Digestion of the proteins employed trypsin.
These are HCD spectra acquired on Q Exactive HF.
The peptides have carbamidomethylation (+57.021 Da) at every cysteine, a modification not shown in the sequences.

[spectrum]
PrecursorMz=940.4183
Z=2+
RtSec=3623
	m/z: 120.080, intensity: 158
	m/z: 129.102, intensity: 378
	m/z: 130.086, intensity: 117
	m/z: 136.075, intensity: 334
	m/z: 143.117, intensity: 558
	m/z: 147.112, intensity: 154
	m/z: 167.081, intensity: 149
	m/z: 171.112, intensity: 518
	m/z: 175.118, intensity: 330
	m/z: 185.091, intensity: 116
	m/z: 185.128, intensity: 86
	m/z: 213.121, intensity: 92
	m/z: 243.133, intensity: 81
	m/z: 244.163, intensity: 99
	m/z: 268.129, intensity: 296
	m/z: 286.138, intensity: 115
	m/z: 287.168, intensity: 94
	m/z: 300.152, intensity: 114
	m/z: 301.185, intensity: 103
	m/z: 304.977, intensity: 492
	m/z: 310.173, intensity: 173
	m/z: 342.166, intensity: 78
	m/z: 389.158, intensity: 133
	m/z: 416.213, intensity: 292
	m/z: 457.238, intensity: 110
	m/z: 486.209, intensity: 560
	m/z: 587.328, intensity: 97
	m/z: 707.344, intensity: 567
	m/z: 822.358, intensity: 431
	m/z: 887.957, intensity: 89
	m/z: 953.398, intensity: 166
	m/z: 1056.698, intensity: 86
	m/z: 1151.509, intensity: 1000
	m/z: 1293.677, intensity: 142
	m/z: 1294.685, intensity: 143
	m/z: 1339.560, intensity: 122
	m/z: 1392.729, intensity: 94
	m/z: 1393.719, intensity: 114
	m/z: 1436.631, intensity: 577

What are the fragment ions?
* 120.080 = immonium F
* 129.102 = y1-H2O
* 130.086 = y1-NH3
* 136.075 = immonium Y
* 143.117 = a2
* 147.112 = y1
* 167.081 = int SP-H2O
* 171.112 = b2
* 185.091 = int SP
* 243.133 = int LE
* 268.129 = int PST-H2O
* 286.138 = int PST
* 300.152 = b3
* 310.173 = y2
* 457.238 = y3
* 707.344 = y5
* 822.358 = y6
* 953.398 = y7
* 1151.509 = y9
* 1339.560 = y11
* 1436.631 = y12

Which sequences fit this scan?
GLEGSPSTPTMN[Deamidated]SYFYK (high)

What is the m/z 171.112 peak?
The identity of the m/z 171.112 peak is b2: the first 2 residues (GL), charge 1+.

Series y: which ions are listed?
y1, y2, y3, y5, y6, y7, y9, y11 and y12.

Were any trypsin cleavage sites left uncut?
Zero missed sites.

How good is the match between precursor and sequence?
From the calculated m/z, 940.4246, an error of -6.7 ppm follows.